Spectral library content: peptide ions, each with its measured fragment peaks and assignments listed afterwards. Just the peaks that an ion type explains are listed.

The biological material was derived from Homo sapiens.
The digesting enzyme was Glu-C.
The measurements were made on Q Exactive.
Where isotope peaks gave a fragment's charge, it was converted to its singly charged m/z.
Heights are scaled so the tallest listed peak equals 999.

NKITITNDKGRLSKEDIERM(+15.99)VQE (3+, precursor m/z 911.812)
225.134 34 b_2-H2O
226.118 157 b_2-NH3
243.145 211 b_2
258.108 12 y_2-H2O
338.218 73 b_3-H2O
339.202 48 b_3-NH3
356.228 250 b_3
439.266 21 b_4-H2O
457.276 62 b_4
552.349 24 b_5-H2O
570.360 40 b_5
614.323 12 y_5-CH4SO
678.323 21 y_5
856.452 55 y_7-CH4SO
920.447 68 y_7
971.480 16 y_8-CH4SO
1035.473 21 y_8
1180.603 21 y_20-H2O++
1569.900 26 b_14
1641.849 20 y_14-CH4SO
1796.950 17 b_16-NH3
1813.972 42 b_16
1833.944 214 y_15
1884.970 11 y_16-CH4SO
1948.972 23 y_16
1999.016 48 y_17-CH4SO
2063.014 70 y_17
2100.065 231 y_18-CH4SO
2146.047 47 y_18-H2O
2164.062 277 y_18
2213.149 172 y_19-CH4SO
2259.135 19 y_19-H2O
2277.144 184 y_19
2314.194 816 y_20-CH4SO
2361.175 113 y_20-NH3
2378.192 891 y_20
2427.279 565 y_21-CH4SO
2474.260 116 y_21-NH3
2491.276 625 y_21
2569.350 27 b_22-NH3
2586.350 61 b_22
2619.369 102 y_22
2733.415 999 p
Reliability: confident, 99%

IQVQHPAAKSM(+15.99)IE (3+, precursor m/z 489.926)
102.055 217 immonium E
110.072 946 immonium H
130.050 212 y_1-H2O
148.060 474 y_1
214.155 41 a_2
225.123 171 b_2-NH3
240.134 134 int. PAA
242.150 440 b_2
261.143 140 y_2
348.160 88 int. SM(+15.99)I
356.193 82 int. QVQ
365.193 424 int. VQH
368.228 165 int. PAAK
493.253 43 int. QVQH
595.800 51 b_11-NH3++
602.295 92 int. PAAKSM(+15.99)
623.306 59 y_5
630.341 56 y_6-CH4SO
694.346 104 y_6
701.378 49 y_7-CH4SO
765.376 67 y_7
798.436 570 y_8-CH4SO
862.433 999 y_8
935.488 121 y_9-CH4SO
981.478 213 y_9-H2O
999.492 311 y_9
1110.520 60 y_10-NH3
1226.612 103 y_11
1290.676 47 y_12-CH4SO
1337.657 344 y_12-NH3
1354.678 108 y_12
Reliability: confident, 99%

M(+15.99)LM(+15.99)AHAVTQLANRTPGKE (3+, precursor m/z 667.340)
148.060 236 y_1
197.129 84 b_2-CH4SO
233.132 498 a_2
261.127 184 b_2
276.155 174 y_2
283.176 281 int. PGK
344.163 115 b_3-CH4SO
408.162 137 b_3
430.230 321 y_4
552.259 81 b_5-CH4SO
616.259 102 b_5
618.325 92 y_17+++
623.296 172 b_6-CH4SO
687.297 161 b_6
687.376 118 y_6
722.366 168 b_7-CH4SO
758.367 216 a_7
785.895 108 b_14++
786.361 405 b_7
801.422 625 y_7
823.417 155 b_8-CH4SO
869.399 267 b_8-H2O
870.455 148 y_16++
872.459 999 y_8
887.409 217 b_8
951.470 252 b_9-CH4SO
985.545 504 y_9
997.458 225 b_9-H2O
1015.470 426 b_9
1096.582 77 y_10-NH3
1113.605 78 y_10
1128.553 74 b_10
1214.646 287 y_11
1313.719 158 y_12
1384.752 208 y_13
1405.740 92 b_13-CH4SO
1469.739 118 b_13
1506.788 215 b_14-CH4SO
1521.814 472 y_14
1592.849 410 y_15
1660.863 332 b_16-CH4SO
1675.881 96 y_16-CH4SO
1724.854 191 b_16
1739.887 123 y_16
1788.961 212 y_17-CH4SO
1852.961 127 b_17
Reliability: confident, 99%

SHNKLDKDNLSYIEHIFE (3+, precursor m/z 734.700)
197.103 75 a_2
223.155 52 int. HI-CO
225.098 574 b_2
228.134 38 int. NL
233.165 76 int. IF-CO
243.145 38 int. NK
251.150 94 int. HI
261.159 59 int. IF
267.109 79 int. EH
295.129 319 y_2
321.130 40 b_3-H2O
339.141 91 b_3
380.192 130 int. IEH
412.224 30 b_7++
460.732 45 b_8-H2O++
467.235 42 b_4
472.236 65 int. LDKD
493.277 34 int. IEHI
543.254 66 int. YIEH
545.272 96 y_4
562.308 37 b_5-H2O
580.319 57 b_5
626.816 61 b_11++
674.314 56 y_5
695.348 119 b_6
699.349 34 b_12-H2O++
787.399 47 y_6
938.468 91 b_8
950.464 82 y_7
1035.485 99 b_9-NH3
1037.495 142 y_8
1052.510 141 b_9
1137.600 132 a_10
1148.569 75 b_10-NH3
1165.595 123 b_10
1235.606 36 b_11-NH3
1387.694 53 a_12
1398.671 70 b_12-NH3
1415.691 192 b_12
1528.775 223 b_13
1639.801 181 b_14-H2O
1657.817 793 b_14
1766.881 247 a_15
1776.852 128 b_15-H2O
1794.876 999 b_15
1879.956 123 a_16
1907.956 95 b_16
1977.985 51 y_16
2055.021 37 b_17
Reliability: confident, 99%